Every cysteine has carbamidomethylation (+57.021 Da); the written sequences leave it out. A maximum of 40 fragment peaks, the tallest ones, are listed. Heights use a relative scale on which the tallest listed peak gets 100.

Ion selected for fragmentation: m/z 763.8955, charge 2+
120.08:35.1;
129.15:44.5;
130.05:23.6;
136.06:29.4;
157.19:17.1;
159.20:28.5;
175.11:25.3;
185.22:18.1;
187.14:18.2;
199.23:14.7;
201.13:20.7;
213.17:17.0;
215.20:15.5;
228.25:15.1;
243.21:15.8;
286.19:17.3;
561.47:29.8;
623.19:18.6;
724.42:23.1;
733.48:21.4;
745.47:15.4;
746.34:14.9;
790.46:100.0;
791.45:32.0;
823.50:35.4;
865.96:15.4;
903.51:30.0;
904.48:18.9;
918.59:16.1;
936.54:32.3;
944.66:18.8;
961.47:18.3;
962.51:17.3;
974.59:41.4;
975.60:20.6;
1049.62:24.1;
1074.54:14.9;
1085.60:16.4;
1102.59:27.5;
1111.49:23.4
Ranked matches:
1) SGEGFLLVFSVTDR | 0.90
Mods: none
Chemical formula: C69H107N17O22
Theoretical neutral mass: 1525.7777 Da
Precursor mass error: -0.8 ppm
Matched intensity: 21%
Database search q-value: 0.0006
Precursor neutral mass: 1525.776 Da
Order not shown by the fragments: S1-F5, F9-D13
Explained peaks: 120.08: Imm-F; 157.19: y1-18; 175.11: y1; 724.42: y6; 823.50: y7; 918.59: y8-18; 936.54: y8; 1049.62: y9

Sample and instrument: The sample analysed here came from Exaiptasia diaphana. Conditions of this sample: material: host tissue fraction (symbionts removed). Cleaved with trypsin. Peptides were fragmented with HCD and the spectra were recorded on Orbitrap Fusion Lumos. The fragment scans are low resolution (about ±0.5 m/z).